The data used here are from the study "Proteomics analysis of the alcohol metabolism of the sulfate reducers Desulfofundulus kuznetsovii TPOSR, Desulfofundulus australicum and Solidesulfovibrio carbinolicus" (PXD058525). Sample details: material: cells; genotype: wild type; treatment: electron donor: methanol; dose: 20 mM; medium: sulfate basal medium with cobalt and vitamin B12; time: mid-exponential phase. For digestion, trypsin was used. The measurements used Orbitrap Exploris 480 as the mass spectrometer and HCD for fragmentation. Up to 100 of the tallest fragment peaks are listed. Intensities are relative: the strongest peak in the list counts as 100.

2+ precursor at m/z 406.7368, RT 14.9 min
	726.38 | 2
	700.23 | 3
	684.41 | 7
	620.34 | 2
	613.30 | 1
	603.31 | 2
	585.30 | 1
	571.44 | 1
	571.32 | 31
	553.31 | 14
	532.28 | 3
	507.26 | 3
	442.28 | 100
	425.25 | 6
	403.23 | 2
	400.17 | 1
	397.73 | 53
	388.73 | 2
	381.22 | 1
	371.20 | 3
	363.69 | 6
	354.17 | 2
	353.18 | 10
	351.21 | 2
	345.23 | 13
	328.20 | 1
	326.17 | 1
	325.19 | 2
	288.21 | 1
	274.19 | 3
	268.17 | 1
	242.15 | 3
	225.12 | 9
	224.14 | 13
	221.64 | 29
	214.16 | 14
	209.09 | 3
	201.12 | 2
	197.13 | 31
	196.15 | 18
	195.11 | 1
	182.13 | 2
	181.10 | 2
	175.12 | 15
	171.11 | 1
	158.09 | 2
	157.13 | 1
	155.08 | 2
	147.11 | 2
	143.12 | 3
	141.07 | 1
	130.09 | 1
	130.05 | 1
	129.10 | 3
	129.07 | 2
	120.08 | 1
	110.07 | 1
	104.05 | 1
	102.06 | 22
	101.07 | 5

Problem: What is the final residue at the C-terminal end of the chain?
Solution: The residue is arginine (R).

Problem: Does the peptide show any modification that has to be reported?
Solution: No modification to report.

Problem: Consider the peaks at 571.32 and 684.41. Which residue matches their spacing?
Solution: Spacing 113.09 -> leucine or isoleucine (L/I), residue mass 113.08.

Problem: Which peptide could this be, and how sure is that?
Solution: QLEPGIR [firm, 99%]

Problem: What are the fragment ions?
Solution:
m/z 175.12: y1
m/z 288.21: y2
m/z 345.23: y3
m/z 442.28: y4
m/z 221.64: y4 2+
m/z 571.32: y5
m/z 684.41: y6
m/z 242.15: b2
m/z 371.20: b3
m/z 158.09: y1-NH3
m/z 328.20: y3-NH3
m/z 425.25: y4-NH3
m/z 553.31: y5-H2O
m/z 224.14: b2-H2O
m/z 225.12: b2-NH3
m/z 353.18: b3-H2O
m/z 507.26: b5-H2O
m/z 620.34: b6-H2O
m/z 101.07: a1
m/z 214.16: a2
m/z 397.73: parent-H2O 2+
m/z 143.12: GI-CO internal
m/z 155.08: PG internal
m/z 171.11: GI internal
m/z 268.17: PGI internal
m/z 102.06: Imm-E

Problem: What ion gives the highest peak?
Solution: m/z 442.28 is identified as y4, representing the last 4 residues (PGIR), charge 1+.

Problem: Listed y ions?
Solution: y1, y2, y3, y4, y5 and y6.

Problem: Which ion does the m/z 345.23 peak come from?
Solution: The peak at m/z 345.23 comes from y3, that is, the last 3 residues (GIR), charge 1+.

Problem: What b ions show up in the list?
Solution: b2 and b3.